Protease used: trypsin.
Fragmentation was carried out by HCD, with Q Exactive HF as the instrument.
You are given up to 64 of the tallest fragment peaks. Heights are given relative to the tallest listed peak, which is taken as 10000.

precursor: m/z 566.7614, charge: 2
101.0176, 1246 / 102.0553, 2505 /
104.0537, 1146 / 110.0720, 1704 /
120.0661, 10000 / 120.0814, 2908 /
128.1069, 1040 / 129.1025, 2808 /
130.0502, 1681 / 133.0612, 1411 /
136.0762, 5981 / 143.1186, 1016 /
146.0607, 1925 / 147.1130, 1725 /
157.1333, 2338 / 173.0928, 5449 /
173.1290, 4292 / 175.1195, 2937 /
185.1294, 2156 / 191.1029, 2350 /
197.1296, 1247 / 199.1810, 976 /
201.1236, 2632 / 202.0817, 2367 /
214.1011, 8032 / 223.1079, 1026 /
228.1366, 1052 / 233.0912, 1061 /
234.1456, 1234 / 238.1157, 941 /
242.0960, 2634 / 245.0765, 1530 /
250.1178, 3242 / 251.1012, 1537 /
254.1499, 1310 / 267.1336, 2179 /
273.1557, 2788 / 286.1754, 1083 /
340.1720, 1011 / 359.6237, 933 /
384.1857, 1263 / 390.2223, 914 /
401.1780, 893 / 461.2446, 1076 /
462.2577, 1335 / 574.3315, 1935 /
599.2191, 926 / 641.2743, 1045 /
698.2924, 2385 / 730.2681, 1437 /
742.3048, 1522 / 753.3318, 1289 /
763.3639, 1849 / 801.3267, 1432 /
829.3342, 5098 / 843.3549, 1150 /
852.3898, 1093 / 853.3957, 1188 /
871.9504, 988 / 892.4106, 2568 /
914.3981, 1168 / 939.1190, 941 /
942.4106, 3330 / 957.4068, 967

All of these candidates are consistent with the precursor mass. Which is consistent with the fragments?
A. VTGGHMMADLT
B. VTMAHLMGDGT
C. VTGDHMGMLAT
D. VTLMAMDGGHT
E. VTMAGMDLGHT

It is C, VTGDHMGMLAT.

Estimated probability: 0.99
Assignments: 102.0553 = y_1-18; 104.0537 = imm(M); 110.0720 = imm(H); 120.0661 = y_1; 173.0928 = y_2-18; 173.1290 = a_2; 191.1029 = y_2; 201.1236 = b_2; 286.1754 = y_3-18; 641.2743 = b_6; 698.2924 = b_7; 829.3342 = b_8; 942.4106 = b_9